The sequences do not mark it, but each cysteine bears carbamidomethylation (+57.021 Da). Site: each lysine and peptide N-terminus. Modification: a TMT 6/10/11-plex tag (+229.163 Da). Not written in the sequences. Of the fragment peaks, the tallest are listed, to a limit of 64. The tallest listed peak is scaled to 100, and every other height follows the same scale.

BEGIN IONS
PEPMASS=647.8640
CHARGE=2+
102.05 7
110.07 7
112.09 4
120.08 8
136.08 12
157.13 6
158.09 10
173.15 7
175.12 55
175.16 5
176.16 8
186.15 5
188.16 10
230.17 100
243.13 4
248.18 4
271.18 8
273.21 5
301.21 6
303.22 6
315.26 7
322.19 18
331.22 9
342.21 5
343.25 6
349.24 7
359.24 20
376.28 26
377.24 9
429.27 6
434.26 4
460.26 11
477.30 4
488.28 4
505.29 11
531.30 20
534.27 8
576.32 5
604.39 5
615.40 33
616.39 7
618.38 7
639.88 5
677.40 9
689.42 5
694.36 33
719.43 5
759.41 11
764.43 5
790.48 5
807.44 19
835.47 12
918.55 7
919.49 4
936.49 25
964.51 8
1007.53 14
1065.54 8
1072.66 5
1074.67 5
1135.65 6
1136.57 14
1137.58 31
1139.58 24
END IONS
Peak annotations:
imm E 102.05
imm R-NH3 112.09
imm Y 136.08
y1-NH3 158.09
y1 175.12
whole tag 230.17
y2-NH3 271.18
a1 303.22
b1 331.22
y3-NH3 342.21
y3 359.24
b2 460.26
y4 488.28
b3 531.30
b4 694.36
y6 764.43
b5 807.44
y7 835.47
b6 936.49
y8 964.51
b7 1007.53
Putative IDs:
1. TEAYLEAIR - 0.99
Mods: only the fixed ones
Molecular formula: C55[13C]4H96N13[15N]O18
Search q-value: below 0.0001
Protein match: Secretogranin-3 (Scg3, P47868)
Location: 408-416
Taxon: Rattus norvegicus
Measured neutral mass: 1293.713 Da

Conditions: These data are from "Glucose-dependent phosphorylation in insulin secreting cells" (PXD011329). The sample is from Rattus norvegicus. Recorded for this sample: strain: INS-1E; material: cell lysate; medium: Krebs-Ringer bicarbonate HEPES buffer; multiplexed conditions: high glucose 16.7 mM and low glucose 2.5 mM at 5, 30 and 60 min. Digested with trypsin. Mass spectrometer: LTQ Orbitrap Elite.